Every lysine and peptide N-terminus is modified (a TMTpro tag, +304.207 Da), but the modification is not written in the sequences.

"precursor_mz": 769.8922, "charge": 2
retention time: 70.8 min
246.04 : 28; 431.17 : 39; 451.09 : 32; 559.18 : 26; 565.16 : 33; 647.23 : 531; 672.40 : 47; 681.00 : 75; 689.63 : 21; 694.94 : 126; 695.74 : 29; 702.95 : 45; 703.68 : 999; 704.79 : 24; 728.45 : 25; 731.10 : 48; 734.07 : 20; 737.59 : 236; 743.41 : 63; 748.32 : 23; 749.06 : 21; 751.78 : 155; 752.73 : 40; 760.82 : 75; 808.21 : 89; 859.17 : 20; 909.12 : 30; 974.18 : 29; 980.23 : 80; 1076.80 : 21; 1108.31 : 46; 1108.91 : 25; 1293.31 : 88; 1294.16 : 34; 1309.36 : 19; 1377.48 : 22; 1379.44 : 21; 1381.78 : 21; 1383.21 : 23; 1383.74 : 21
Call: M(ox)IDGATAQNALN
Chance of being right: 0.99
Mods: oxidation on M1; Precursor mass error: -2.1 ppm; Intensity explained: 20%; Backbone bonds with an ion: 7 of 11; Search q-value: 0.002; Observed mass: 1537.770 Da; Peptide ends: one end was not made by the enzyme; Order not fixed by the main ion series: M1-I2, G4-A5, N9-A10, L11-N12
Marked peaks: y2+ at 246.04 | y4+ at 431.17 | y5+ at 559.18 | b2+ at 565.16 | y7+ at 731.10 | precursor-H2O++ at 760.82 | b5+ at 808.21 | y9+ at 859.17 | b6+ at 909.12 | y10+ at 974.18 | b7+ at 980.23 | b8+ at 1108.31 | b10+ at 1293.31 | b10+ isotope at 1294.16

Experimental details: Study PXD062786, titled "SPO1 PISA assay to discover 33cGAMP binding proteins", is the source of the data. In terms of species, the sample is from Bacillus phage SPO1. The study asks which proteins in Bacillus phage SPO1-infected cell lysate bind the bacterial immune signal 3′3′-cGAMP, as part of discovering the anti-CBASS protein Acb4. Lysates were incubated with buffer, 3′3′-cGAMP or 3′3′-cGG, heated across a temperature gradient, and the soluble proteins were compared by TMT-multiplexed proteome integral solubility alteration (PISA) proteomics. Experimental condition: material: phage-infected cell lysate; extract: soluble protein after heat treatment (PISA); multiplexed conditions: buffer control, 3′3′-cGAMP 200 µM, 3′3′-cGG 200 µM; heat gradient 48–58 °C. The proteins had been digested by trypsin. The mass spectrometer used was Orbitrap Eclipse, with CID as the fragmentation method. The fragment scans are low resolution (about ±0.5 m/z).